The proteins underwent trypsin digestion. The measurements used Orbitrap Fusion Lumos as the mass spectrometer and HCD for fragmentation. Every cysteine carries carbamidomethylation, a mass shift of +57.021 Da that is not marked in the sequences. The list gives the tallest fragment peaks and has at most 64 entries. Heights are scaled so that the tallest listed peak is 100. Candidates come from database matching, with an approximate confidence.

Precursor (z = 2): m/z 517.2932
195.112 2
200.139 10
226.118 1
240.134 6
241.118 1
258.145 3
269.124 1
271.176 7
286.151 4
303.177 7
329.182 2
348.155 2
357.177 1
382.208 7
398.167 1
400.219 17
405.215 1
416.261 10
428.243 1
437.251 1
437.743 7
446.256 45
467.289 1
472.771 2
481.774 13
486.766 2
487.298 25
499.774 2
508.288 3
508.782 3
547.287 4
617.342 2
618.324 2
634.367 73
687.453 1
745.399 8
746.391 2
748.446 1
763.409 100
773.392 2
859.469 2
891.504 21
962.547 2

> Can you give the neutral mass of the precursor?
Subtract 1.00728 from the m/z and multiply the result by 2: 1032.572 Da.

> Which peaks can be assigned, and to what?
y_2	303.177
y_3	416.261
y_4	487.298
y_5	634.367
y_6	763.409
y_6²⁺	382.208
y_7	891.504
y_7²⁺	446.256
y_8	962.547
y_8²⁺	481.774
b_3	271.176
b_4	400.219
b_5	547.287
b_6	618.324
b_8	859.469
y_2-NH3	286.151
y_5-NH3	617.342
y_6-H2O	745.399
y_7-H2O²⁺	437.251
y_7-NH3²⁺	437.743
y_8-H2O²⁺	472.771
precursor-H2O²⁺	508.288
precursor-NH3²⁺	508.782
int. AK	200.139
int. KE-H2O	240.134
int. KE	258.145
int. AKE	329.182
int. EFA	348.155
int. KEF	405.215

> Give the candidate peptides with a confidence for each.
AAKEFAIQR (0.99)

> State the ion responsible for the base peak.
Ion y_6 is the peak at m/z 763.409: the last 6 residues (EFAIQR), charge 1+.

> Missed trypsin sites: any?
Yes: after K3 (1 in all).

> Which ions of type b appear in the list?
b3, b4, b5, b6 and b8.